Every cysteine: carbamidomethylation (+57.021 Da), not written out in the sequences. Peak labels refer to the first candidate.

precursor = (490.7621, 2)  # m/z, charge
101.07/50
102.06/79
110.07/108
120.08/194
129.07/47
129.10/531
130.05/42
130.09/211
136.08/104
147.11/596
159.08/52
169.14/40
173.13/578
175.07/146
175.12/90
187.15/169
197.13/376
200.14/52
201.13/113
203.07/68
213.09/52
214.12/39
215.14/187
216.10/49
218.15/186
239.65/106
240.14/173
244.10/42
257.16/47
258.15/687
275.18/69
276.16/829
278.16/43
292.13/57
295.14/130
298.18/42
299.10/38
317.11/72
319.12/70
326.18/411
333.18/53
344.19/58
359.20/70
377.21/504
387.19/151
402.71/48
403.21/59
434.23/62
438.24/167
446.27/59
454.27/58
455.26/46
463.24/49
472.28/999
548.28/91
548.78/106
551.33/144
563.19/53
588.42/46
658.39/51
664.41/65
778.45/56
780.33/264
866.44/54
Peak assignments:
ion	m/z
y1	147.11
y2	275.18
y3	438.24
y4	551.33
y5	664.41
y6	778.45
b2	203.07
b3	317.11
y1-H2O	129.10
y1-NH3	130.09
y2-H2O	257.16
y2-NH3	258.15
b3-H2O	299.10
a2	175.07
Imm-Q	101.07
Imm-Y	136.08
Match: DSNLLYQK
Est. probability: 0.99
PTMs: none
Theoretical neutral mass: 979.4975 Da
Explained intensity: 30%
Cleavages seen: 6 of 7
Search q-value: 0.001
Protein match: Phosphatidylglycerophosphatase A (RAK27_00055, A0AAW9JU88)

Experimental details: The sample: material: bacterial cells; medium: meat simulation medium; time: exponential growth phase. Enzymatic digestion was performed using trypsin. Instrument: Q Exactive HF-X, HCD.